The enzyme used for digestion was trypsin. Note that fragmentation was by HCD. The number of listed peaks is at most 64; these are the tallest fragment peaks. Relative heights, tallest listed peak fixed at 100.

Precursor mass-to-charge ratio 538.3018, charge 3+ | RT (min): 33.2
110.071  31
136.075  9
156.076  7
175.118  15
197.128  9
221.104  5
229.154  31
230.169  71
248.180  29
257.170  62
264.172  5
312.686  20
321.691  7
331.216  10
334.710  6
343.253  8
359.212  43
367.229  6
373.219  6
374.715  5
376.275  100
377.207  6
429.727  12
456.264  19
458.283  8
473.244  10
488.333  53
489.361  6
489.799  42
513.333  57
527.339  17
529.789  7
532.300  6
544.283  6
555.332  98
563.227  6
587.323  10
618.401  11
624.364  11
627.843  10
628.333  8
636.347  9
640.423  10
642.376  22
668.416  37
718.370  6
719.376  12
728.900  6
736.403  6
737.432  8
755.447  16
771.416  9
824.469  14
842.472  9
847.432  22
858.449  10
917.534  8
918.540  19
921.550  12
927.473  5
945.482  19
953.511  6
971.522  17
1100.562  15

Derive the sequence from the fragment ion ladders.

At charge 3+, a precursor m/z of 538.3018 gives a neutral mass of 1611.884 Da.

The y ions, taken from the C-terminus, build up from water plus a proton (19.018):
y1 376.275: +357.257 = K(+229.16)
y2 513.333: +137.058 = H
y3 642.376: +129.043 = E
y4 771.416: +129.040 = E
y5 858.449: +87.033 = S
y6 945.482: +87.033 = S
Subtracting the last y ion from MH+: 667.41 = a stretch that the mass alone does not identify

The b series is read from the N-terminus and starts from a proton (1.007):
b1 359.212: +358.205 = E with the terminal +229.16
b2 456.264: +97.052 = P
b3 555.332: +99.068 = V
b4 668.416: +113.084 = L/I
b5 755.447: +87.031 = S
b6 842.472: +87.025 = S
b7 971.522: +129.050 = E
b8 1100.562: +129.040 = E
Delta mass, final b ion to full peptide (MH+ minus water): 494.32 = a gap consistent with H + K(+229.16)

Result: [+229.1629]-EPVISSEEHK[+229.1629], 1611.887 Da (calculated). Note that the steps do not separate L from I.

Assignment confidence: 0.99
Interpreted peaks: 110.071: immonium H, 197.128: internal PV, 230.169: tag ion, 257.170: y2²⁺, 312.686: y3-H2O²⁺, 321.691: y3²⁺, 331.216: a1, 359.212: b1, 376.275: y1, 377.207: y4-H2O²⁺, 429.727: y5²⁺, 456.264: b2, 473.244: y6²⁺, 513.333: y2, 527.339: a3, 529.789: y7²⁺, 532.300: p-H2O³⁺, 555.332: b3, 624.364: y3-H2O, 627.843: y9²⁺, 640.423: a4, 642.376: y3, 668.416: b4, 737.432: b5-H2O, 755.447: b5, 771.416: y4, 824.469: b6-H2O, 842.472: b6, 858.449: y5, 927.473: y6-H2O, 945.482: y6, 953.511: b7-H2O, 971.522: b7, 1100.562: b8